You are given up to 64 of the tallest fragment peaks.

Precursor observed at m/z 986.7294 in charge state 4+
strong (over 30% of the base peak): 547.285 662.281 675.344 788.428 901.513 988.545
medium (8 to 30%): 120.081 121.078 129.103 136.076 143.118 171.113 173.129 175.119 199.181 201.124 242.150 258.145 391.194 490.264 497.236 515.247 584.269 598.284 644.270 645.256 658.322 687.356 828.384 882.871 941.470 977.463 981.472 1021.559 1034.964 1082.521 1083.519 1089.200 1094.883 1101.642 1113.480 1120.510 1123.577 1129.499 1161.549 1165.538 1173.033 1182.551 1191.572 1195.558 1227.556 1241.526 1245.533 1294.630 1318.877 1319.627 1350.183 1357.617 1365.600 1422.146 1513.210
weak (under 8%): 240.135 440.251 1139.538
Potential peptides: unknown
Neutral mass: 3942.888 Da

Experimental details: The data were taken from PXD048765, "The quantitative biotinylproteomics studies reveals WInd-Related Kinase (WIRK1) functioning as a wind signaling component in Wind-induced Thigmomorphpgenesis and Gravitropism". Source organism: Arabidopsis thaliana. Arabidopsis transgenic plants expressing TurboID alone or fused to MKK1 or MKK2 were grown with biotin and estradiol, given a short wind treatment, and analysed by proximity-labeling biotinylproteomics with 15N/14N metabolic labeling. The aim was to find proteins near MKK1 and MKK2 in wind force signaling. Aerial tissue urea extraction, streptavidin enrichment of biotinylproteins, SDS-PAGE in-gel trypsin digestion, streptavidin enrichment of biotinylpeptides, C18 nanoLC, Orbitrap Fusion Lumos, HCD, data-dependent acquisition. The sample: material: aerial parts; treatment: wind 4 m/s for 5 min; genotype: MKK1-TurboID transgenic. Recorded on Orbitrap Fusion Lumos.